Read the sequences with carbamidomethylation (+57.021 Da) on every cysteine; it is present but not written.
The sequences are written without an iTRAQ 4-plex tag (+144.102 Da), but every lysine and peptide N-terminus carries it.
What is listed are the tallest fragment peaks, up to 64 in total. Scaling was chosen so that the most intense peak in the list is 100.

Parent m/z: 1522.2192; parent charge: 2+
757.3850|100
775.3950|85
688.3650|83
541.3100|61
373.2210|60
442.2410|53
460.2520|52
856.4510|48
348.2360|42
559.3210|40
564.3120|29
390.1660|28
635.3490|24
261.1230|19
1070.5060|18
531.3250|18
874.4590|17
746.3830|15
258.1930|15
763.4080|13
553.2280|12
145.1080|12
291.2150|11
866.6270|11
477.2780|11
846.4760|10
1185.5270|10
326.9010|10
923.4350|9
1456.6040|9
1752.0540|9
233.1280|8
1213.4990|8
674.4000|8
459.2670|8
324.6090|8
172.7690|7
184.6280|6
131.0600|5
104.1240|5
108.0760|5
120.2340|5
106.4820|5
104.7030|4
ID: LDSVESVLPYEYTAFDFCQASEGK
Estimated confidence: very high
PTMs: only the fixed ones; Formula: C131[13C]6H203N29[15N]2O45S; Backbone bonds with an ion: 16 of 23; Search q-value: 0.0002; Taxon: Mus musculus; Precursor neutral mass: 3042.424 Da; Order not fixed by the main ion series: L8-F15
Annotation: intact tag = 145.11 | internal PY-CO = 233.13 | b1 = 258.19 | internal PY = 261.12 | y1 = 291.22 | y2 = 348.24 | b2 = 373.22 | internal PYE = 390.17 | b3-H2O = 442.24 | y3-H2O = 459.27 | b3 = 460.25 | y3 = 477.28 | a4 = 531.33 | b4-H2O = 541.31 | internal PYEY = 553.23 | b4 = 559.32 | y4 = 564.31 | y5 = 635.35 | b5 = 688.37 | y6-NH3 = 746.38 | b6-H2O = 757.39 | y6 = 763.41 | b6 = 775.40 | b7-H2O = 856.45 | b7 = 874.46 | y7 = 923.44 | y8 = 1070.51 | y9 = 1185.53

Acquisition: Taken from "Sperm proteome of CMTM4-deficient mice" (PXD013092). The biological source of the sample is Mus musculus. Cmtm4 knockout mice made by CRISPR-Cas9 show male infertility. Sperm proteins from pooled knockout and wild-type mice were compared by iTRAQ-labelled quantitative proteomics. The sample: material: sperm; itraq mix: Cmtm4 knockout and wild type. Digest: trypsin. For these measurements the instrument was Q Exactive.